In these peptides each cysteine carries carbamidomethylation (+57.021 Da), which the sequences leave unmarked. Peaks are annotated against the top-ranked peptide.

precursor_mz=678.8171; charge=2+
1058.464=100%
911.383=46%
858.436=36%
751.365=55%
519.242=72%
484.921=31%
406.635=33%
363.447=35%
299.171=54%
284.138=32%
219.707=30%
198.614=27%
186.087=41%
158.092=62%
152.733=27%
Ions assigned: y6 at 751.365; y7 at 911.383; y8 at 1058.464; b2 at 186.087; b3 at 299.171; a2 at 158.092
Best hit: NALFCLDSAW[Dioxidation]K - 35%
Measured neutral mass: 1355.620 Da

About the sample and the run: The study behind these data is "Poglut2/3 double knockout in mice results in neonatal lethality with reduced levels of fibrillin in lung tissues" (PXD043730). Organism of origin: Mus musculus. For digestion, trypsin was used. Instrument: Q Exactive (fragmentation by HCD).